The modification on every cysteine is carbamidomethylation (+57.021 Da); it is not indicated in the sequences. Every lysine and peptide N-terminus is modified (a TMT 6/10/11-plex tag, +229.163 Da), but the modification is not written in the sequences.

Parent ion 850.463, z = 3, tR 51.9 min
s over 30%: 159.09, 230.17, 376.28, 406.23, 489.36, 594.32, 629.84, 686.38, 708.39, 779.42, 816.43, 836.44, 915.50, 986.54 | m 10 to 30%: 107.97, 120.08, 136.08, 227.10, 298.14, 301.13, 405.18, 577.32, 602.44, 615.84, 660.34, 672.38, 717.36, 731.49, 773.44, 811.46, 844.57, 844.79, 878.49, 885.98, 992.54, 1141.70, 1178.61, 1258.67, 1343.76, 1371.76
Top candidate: NVRPDYVNAIWNVANW(diox)K - strong
Chemical formula: C111[13C]8H179N29[15N]2O31
Monoisotopic mass: 2548.3592 Da
Bonds covered: 9 of 16
From protein: Superoxide dismutase (I6VM78)
Location: 192-208
Order taken from the database: N1-D5, Y6-N8, N15-W16
Assigned peaks:
m/z 376.28: y1
m/z 708.39: y3
m/z 779.42: y4
m/z 878.49: y5
m/z 992.54: y6
m/z 1178.61: y7
m/z 811.46: b5
m/z 406.23: b5++
m/z 594.32: b8++
m/z 1258.67: b9
m/z 629.84: b9++
m/z 1371.76: b10
m/z 686.38: b10++
m/z 836.44: b12++
m/z 885.98: b13++
m/z 577.32: y2-NH3
m/z 1343.76: a10
m/z 844.79: parent-NH3+++
m/z 301.13: int WN
m/z 136.08: immonium Y
m/z 159.09: immonium W
m/z 230.17: cleaved tag

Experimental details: Organism: Eriocheir sinensis. The sample: material: androgenic gland. Digestion of the proteins employed trypsin. The measurements used Q Exactive HF as the mass spectrometer and HCD for fragmentation.